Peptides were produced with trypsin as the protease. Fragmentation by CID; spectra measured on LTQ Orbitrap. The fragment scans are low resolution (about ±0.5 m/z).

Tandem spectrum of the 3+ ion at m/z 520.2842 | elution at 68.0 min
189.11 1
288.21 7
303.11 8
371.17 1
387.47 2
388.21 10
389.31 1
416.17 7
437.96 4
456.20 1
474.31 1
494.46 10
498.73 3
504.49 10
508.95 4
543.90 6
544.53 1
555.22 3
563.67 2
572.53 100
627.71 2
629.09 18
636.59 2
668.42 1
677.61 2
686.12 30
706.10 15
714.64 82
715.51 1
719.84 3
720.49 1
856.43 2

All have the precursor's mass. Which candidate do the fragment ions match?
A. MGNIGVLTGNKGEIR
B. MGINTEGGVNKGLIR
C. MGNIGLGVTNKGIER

A; MGNIGVLTGNKGEIR. The number of matched b and y ions is 14 for A, 9 for B and 9 for C.

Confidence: firm
Annotated peaks: y2 at 288.21; y4 at 474.31; y7^2 at 387.47; y8^2 at 437.96; y9^2 at 494.46; y11^2 at 572.53; y12^2 at 629.09; y13^2 at 686.12; y14^2 at 714.64; b2 at 189.11; b3 at 303.11; b4 at 416.17; b13^2 at 636.59; y14-NH3^2 at 706.10; b6-NH3 at 555.22; a4 at 388.21